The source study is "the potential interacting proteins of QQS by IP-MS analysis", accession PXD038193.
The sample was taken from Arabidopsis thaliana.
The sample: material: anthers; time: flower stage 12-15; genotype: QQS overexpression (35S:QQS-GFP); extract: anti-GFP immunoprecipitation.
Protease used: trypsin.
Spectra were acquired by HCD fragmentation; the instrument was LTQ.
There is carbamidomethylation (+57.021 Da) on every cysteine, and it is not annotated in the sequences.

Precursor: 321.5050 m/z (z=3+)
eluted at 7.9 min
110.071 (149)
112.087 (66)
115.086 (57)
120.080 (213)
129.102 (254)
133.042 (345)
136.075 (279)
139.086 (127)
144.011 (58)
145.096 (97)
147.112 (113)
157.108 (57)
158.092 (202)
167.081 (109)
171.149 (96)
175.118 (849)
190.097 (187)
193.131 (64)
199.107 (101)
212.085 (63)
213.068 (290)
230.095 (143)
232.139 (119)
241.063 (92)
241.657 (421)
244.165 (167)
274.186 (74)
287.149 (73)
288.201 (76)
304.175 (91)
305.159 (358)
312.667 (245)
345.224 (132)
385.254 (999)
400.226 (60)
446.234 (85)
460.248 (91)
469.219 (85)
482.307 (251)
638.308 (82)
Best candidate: YKNPDAVR (fairly high, 90%)
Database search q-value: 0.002 | Protein match: DNA-directed RNA polymerase II subunit 4 (NRPB4, O48890) | Measured neutral mass: 961.493 Da | Residues the ladder does not order: K2-P4
Ions assigned: 175.12 y1, 136.08 imm Y, 158.09 y1-NH3, 345.22 y3, 460.25 y4, 274.19 y2, 112.09 imm R-NH3, 400.23 y7++, 157.11 y1-H2O